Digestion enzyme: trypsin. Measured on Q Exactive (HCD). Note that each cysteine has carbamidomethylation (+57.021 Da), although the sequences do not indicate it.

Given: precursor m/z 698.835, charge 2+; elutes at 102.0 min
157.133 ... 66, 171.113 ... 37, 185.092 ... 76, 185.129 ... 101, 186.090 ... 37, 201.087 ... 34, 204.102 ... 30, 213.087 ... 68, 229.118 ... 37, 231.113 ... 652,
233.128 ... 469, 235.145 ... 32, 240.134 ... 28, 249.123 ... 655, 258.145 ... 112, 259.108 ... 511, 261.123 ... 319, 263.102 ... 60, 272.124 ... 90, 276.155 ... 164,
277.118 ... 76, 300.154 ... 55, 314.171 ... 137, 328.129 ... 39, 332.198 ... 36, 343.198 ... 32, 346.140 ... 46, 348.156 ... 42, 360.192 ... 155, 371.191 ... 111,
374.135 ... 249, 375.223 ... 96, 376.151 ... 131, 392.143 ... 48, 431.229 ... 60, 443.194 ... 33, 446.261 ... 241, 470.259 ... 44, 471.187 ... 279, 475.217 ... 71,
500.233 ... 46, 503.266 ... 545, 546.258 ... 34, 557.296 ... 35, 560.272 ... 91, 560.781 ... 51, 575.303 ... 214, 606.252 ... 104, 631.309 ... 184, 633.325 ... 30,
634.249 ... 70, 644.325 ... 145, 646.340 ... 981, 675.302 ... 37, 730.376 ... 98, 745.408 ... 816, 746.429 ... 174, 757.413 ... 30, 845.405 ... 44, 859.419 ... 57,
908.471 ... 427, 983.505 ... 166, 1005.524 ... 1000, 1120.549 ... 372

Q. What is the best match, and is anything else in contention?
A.
  EFDPYVAEAVEK	0.99

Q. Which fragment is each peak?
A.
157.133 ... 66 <unknown>, 171.113 ... 37 <internal VA>, 185.092 ... 76 <internal DP-CO>, 185.129 ... 101 <unknown>, 186.090 ... 37 <unknown>, 201.087 ... 34 <internal AE>, 204.102 ... 30 <unknown>, 213.087 ... 68 <internal DP>, 229.118 ... 37 <internal VE>, 231.113 ... 652 <unknown>,
233.128 ... 469 <internal PY-CO>, 235.145 ... 32 <unknown>, 240.134 ... 28 <unknown>, 249.123 ... 655 <a2+>, 258.145 ... 112 <y2-H2O+>, 259.108 ... 511 <b2-H2O+>, 261.123 ... 319 <internal PY>, 263.102 ... 60 <internal FD>, 272.124 ... 90 <internal AEA>, 276.155 ... 164 <y2+>,
277.118 ... 76 <b2+>, 300.154 ... 55 <internal VAE>, 314.171 ... 137 <unknown>, 328.129 ... 39 <unknown>, 332.198 ... 36 <unknown>, 343.198 ... 32 <unknown>, 346.140 ... 46 <unknown>, 348.156 ... 42 <unknown>, 360.192 ... 155 <internal PYV>, 371.191 ... 111 <internal VAEA>,
374.135 ... 249 <b3-H2O+>, 375.223 ... 96 <y3+>, 376.151 ... 131 <internal DPY>, 392.143 ... 48 <b3+>, 431.229 ... 60 <internal PYVA>, 443.194 ... 33 <unknown>, 446.261 ... 241 <y4+>, 470.259 ... 44 <unknown>, 471.187 ... 279 <b4-H2O+>, 475.217 ... 71 <internal DPYV>,
500.233 ... 46 <unknown>, 503.266 ... 545 <y9++>, 546.258 ... 34 <unknown>, 557.296 ... 35 <y5-H2O+>, 560.272 ... 91 <internal PYVAE>, 560.781 ... 51 <y10++>, 575.303 ... 214 <y5+>, 606.252 ... 104 <unknown>, 631.309 ... 184 <internal PYVAEA>, 633.325 ... 30 <unknown>,
634.249 ... 70 <b5-H2O+>, 644.325 ... 145 <unknown>, 646.340 ... 981 <y6+>, 675.302 ... 37 <unknown>, 730.376 ... 98 <unknown>, 745.408 ... 816 <y7+>, 746.429 ... 174 <unknown>, 757.413 ... 30 <unknown>, 845.405 ... 44 <unknown>, 859.419 ... 57 <unknown>,
908.471 ... 427 <y8+>, 983.505 ... 166 <unknown>, 1005.524 ... 1000 <y9+>, 1120.549 ... 372 <y10+>

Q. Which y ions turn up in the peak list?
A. y2, y3, y4, y5, y6, y7, y8, y9 and y10.

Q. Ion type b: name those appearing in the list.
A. b2 and b3.

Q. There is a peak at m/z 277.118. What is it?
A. For m/z 277.118, the assignment is b2+: the first 2 residues (EF), charge 1+.

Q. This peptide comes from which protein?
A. Protein GrpE (grpE, O66745), residues 125 to 136.